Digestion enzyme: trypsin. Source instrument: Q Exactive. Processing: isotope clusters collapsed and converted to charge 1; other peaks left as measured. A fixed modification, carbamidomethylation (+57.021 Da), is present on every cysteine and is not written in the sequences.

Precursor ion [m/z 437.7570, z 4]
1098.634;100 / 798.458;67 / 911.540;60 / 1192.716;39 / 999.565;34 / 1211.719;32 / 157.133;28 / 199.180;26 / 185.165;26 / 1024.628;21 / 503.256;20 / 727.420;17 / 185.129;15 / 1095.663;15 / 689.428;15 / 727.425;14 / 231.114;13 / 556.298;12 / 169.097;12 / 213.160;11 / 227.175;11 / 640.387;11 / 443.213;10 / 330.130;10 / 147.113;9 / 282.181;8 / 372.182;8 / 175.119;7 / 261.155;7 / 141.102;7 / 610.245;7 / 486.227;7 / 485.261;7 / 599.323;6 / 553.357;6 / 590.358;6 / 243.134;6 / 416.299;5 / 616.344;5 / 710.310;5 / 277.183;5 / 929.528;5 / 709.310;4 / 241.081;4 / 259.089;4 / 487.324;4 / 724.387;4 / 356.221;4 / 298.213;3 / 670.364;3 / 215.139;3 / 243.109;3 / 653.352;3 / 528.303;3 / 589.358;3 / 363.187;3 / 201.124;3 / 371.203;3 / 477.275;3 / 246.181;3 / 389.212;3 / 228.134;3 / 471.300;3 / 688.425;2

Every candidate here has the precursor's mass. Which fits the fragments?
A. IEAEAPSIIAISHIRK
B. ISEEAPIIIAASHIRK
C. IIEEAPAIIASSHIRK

IIEEAPAIIASSHIRK, candidate C. The number of matched b and y ions is 7 for A, 7 for B and 17 for C.

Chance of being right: 0.99
Annotated peaks:
147.11,y1
199.18,a2
227.18,b2
277.18,y4^2+
282.18,int(PAI)
298.21,int(AII)
330.13,int(EEA)
356.22,b3
416.30,y3
443.21,int(IEEA)
485.26,b4
528.30,a5
553.36,y4
556.30,b5
640.39,y5
653.35,b6
724.39,b7
727.42,y6
798.46,y7
911.54,y8
1024.63,y9
1095.66,y10
1192.72,y11